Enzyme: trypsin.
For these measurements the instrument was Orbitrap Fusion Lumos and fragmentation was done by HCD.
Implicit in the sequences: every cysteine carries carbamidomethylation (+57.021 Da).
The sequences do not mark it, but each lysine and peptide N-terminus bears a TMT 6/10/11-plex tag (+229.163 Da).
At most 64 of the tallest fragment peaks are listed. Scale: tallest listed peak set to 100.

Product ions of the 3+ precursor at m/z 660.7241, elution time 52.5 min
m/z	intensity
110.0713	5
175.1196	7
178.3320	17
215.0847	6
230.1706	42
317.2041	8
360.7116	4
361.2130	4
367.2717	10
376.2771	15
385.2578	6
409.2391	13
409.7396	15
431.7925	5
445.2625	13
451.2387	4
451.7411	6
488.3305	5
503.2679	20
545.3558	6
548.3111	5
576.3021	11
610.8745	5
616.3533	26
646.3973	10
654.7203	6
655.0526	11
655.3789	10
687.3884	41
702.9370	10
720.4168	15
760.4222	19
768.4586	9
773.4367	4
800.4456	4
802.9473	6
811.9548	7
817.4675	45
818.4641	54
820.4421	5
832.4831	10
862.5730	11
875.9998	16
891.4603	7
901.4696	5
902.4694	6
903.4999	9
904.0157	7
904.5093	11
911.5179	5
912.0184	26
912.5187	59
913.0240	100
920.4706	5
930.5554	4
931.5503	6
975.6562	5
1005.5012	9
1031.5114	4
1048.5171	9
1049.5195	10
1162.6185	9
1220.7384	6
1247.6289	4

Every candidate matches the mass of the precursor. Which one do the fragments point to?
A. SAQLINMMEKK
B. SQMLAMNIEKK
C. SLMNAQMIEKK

SQMLAMNIEKK (B).

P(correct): 99%
Assigned peaks:
whole tag 230.17
b1 317.20
y2++ 367.27
y1 376.28
y3++ 431.79
b2 445.26
y4++ 488.33
y5++ 545.36
a3 548.31
b3 576.30
y6++ 610.87
y7++ 646.40
p-H2O+++ 654.72
p-NH3+++ 655.05
y8++ 702.94
b5 760.42
y9++ 768.46
b10++ 802.95
y10++ 832.48
y3 862.57
b6 891.46
y4 975.66
b7 1005.50
y6 1220.74
b9 1247.63